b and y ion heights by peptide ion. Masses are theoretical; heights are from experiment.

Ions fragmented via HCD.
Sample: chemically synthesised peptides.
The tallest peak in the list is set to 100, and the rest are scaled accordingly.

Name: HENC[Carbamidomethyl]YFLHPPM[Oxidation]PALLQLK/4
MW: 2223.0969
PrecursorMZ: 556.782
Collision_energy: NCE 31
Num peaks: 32
147.113 13 y1
260.197 18 y2
267.109 20 b2
271.095 8 b4 2+
307.715 3 y5 2+
352.626 10 b5 2+
381.152 12 b3
388.255 13 y3
391.760 24 y7 2+
400.175 2 b9 3+
426.161 3 b6 2+
481.538 3 b11 3+
501.340 30 y4
541.182 88 b4
551.232 77 b8 2+
562.331 22 y10 2+
599.759 84 b9 2+
614.424 89 y5
630.860 5 y11 2+
648.285 5 b10 2+
685.461 9 y6
687.402 3 y12 2+
704.246 26 b5
721.803 100 b11 2+
760.937 16 y13 2+
782.513 80 y7
805.848 3 b13 2+
851.314 8 b6
964.398 15 b7
1026.602 3 y9
1101.457 11 b8
1123.654 11 y10

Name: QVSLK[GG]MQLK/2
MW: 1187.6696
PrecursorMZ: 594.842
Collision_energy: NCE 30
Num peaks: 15
147.113 26 y1
228.134 16 b2
260.197 17 y2
315.166 4 b3
381.221 4 y5 2+
388.255 11 y3
437.763 10 y6 2+
481.279 17 y7 2+
519.296 46 y4
530.813 1 y8 2+
761.434 49 y5
801.429 1 b6
874.518 17 y6
961.550 100 y7
1060.618 6 y8

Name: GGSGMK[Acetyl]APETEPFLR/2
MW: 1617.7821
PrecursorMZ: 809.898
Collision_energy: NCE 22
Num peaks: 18
175.119 2 y1
390.144 4 b5
532.324 15 y4
560.250 16 b6
615.330 7 y10 2+
631.287 30 b7
661.367 4 y5
680.850 4 y11 2+
709.361 3 y12 2+
752.877 4 y13 2+
762.414 4 y6
857.382 2 b9
891.457 1 y7
988.510 100 y8
1059.547 40 y9
1087.472 8 b11
1229.652 14 y10
1444.678 2 b14

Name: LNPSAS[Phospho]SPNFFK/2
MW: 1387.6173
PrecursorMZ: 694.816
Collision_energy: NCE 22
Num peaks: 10
147.113 1 y1
228.134 11 b2
294.181 2 y2
581.252 100 y10 2+
638.274 4 y11 2+
652.345 1 y5
739.377 1 y6
906.376 2 y7
977.413 1 y8
1161.498 15 y10

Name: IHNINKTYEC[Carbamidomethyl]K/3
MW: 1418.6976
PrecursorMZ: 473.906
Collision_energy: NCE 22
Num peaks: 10
251.150 31 b2
307.143 15 y2
350.652 15 y5 2+
411.235 8 b7 2+
557.288 8 b9 2+
585.285 100 y9 2+
599.249 23 y4
653.814 31 y10 2+
700.297 15 y5
720.415 8 b6

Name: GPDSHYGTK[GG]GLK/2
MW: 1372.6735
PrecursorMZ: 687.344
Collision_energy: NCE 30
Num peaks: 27
147.113 28 y1
155.081 9 b2
260.197 9 y2
270.108 16 b3
317.218 27 y3
357.140 13 b4
494.199 50 b5
509.277 23 y8 2+
529.239 5 b9 2+
552.793 65 y9 2+
557.749 5 b10 2+
559.356 12 y4
610.307 8 y10 2+
614.291 16 b11 2+
657.263 41 b6
658.833 39 y11 2+
660.404 12 y5
714.284 4 b7
717.425 82 y6
815.332 6 b8
880.489 100 y7
1017.548 39 y8
1057.470 16 b9
1104.580 16 y9
1114.491 11 b10
1219.607 15 y10
1227.575 26 b11

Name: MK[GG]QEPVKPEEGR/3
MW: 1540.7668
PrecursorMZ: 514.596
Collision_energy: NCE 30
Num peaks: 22
175.119 2 y1
232.140 9 y2
294.143 35 y5 2+
316.147 2 b4 2+
358.190 16 y6 2+
361.183 7 y3
364.673 7 b5 2+
374.186 10 b2
456.251 27 y8 2+
490.226 5 y4
502.244 6 b3
520.772 7 y9 2+
584.801 36 y10 2+
587.278 100 y5
631.287 16 b4
655.824 2 b10 2+
705.870 33 y11 2+
715.373 22 y6
728.340 2 b5
814.442 2 y7
827.408 19 b6
911.495 12 y8

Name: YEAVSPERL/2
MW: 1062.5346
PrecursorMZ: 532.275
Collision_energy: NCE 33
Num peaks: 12
132.102 2 y1
257.653 1 y4 2+
288.203 4 y2
293.113 66 b2
301.169 2 y5 2+
364.150 29 b3
463.219 1 b4
514.298 25 y4
601.330 63 y5
700.399 33 y6
771.436 100 y7
900.479 18 y8

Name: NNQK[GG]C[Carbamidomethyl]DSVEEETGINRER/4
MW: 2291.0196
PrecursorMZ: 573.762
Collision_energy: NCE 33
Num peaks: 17
175.119 8 y1
229.093 6 b2
304.162 2 y2
344.198 2 y5 2+
357.152 4 b3
372.709 5 y6 2+
423.233 13 y7 2+
487.754 14 y8 2+
552.276 38 y9 2+
574.306 13 y4
599.290 4 b4
616.797 100 y10 2+
645.966 3 y15 3+
666.331 28 y11 2+
709.847 28 y12 2+
767.361 32 y13 2+
847.376 19 y14 2+

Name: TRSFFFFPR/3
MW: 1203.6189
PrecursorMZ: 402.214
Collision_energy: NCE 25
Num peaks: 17
136.589 3 y2 2+
175.119 21 y1
210.124 6 y3 2+
258.156 2 b2
272.172 84 y2
283.658 14 y4 2+
320.166 2 b5 2+
345.188 7 b3
357.192 3 y5 2+
419.240 92 y3
474.242 3 y7 2+
492.257 83 b4
552.293 3 y8 2+
566.309 100 y4
639.325 79 b5
713.377 6 y5
786.393 29 b6

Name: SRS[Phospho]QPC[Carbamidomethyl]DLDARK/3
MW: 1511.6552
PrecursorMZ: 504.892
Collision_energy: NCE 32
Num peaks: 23
147.113 10 y1
187.629 7 y3 2+
244.140 10 b2
245.143 3 y4 2+
270.102 5 b4 2+
301.685 21 y5 2+
303.214 3 y2
318.629 8 b5 2+
359.198 8 y6 2+
374.251 71 y3
411.139 8 b3
439.213 6 y7 2+
456.158 5 b7 2+
487.740 48 y8 2+
489.278 88 y4
539.197 30 b4
602.362 52 y5
636.250 5 b5
717.389 100 y6
796.281 10 b6
877.420 38 y7
911.308 36 b7
974.472 6 y8

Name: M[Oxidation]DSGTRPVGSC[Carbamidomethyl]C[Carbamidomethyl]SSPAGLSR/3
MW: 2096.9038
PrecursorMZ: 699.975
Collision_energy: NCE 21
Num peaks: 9
263.070 50 b2
300.677 25 y6 2+
600.346 100 y6
687.378 25 y7
749.790 50 b14 2+
774.410 50 y8
874.912 25 y17 2+
918.428 50 y18 2+
934.441 25 y9